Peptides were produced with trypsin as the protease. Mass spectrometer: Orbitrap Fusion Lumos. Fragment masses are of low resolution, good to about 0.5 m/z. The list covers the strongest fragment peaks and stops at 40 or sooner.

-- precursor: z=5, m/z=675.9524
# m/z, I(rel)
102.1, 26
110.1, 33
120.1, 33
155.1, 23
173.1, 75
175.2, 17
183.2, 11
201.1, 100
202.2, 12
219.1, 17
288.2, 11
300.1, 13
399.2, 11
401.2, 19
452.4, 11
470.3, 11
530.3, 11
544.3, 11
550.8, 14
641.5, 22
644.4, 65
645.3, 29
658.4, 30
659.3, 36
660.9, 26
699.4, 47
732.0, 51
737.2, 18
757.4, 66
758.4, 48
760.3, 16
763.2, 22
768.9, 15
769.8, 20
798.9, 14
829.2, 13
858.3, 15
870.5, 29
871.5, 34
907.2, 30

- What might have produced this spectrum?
  AEVFNALDDDREPRPSLSHENLLINELIR (high, 99%)

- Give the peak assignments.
  110.1 (H immonium), 120.1 (F immonium), 173.1 (a2), 175.2 (y1), 201.1 (b2 or y3++), 288.2 (y2), 300.1 (b3), 401.2 (y3), 530.3 (y4), 644.4 (y5), 645.3 (y5 isotope), 757.4 (y6), 870.5 (y7), 907.2 (b16++)

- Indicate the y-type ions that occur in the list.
  y1, y2, y3, y4, y5, y6 and y7.

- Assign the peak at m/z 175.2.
  Ion: y1. m/z: 175.2. Corresponds to the last residue (R), charge 1+.

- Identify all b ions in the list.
  b3 and b16.

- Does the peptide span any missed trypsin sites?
  1; cleavage was missed after R11.